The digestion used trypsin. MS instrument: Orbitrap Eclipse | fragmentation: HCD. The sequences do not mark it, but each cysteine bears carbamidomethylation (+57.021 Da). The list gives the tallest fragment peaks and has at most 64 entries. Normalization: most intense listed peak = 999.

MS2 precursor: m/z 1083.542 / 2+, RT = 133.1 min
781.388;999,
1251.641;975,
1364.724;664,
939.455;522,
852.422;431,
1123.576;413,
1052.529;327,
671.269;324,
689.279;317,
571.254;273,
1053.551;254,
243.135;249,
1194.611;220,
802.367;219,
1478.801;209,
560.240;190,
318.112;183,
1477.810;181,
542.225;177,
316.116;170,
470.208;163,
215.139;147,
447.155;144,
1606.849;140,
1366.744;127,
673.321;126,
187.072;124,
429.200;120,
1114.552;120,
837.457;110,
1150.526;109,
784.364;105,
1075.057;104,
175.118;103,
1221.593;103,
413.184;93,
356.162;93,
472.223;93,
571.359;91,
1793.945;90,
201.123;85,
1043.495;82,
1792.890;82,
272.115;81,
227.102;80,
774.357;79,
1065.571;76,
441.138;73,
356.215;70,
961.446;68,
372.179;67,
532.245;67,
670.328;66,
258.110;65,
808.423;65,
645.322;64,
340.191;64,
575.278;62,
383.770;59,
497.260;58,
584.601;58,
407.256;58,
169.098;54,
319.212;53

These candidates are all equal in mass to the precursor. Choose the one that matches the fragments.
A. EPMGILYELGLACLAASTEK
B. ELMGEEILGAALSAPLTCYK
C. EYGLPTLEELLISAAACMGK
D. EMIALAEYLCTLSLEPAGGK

B

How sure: confident
Ion assignments: 470.208 (y3); 571.254 (y4); 781.388 (y6); 852.422 (y7); 939.455 (y8); 1052.529 (y9); 1123.576 (y10); 1194.611 (y11); 1251.641 (y12); 1364.724 (y13); 1477.810 (y14); 1606.849 (y15); 1792.890 (y17); 243.135 (b2); 560.240 (b5); 689.279 (b6); 802.367 (b7); 1043.495 (b10); 1114.552 (b11); 356.162 (b3-H2O); 413.184 (b4-H2O); 542.225 (b5-H2O); 671.269 (b6-H2O); 784.364 (b7-H2O); 215.139 (a2); 532.245 (a5); 169.098 (int AP); 187.072 (int GE); 201.123 (int LS); 316.116 (int GEE); 318.112 (int MGE); 356.215 (int EIL); 372.179 (int EEI); 429.200 (int GEEI); 447.155 (int MGEE); 472.223 (int PLTC); 1478.801 (y14 13C)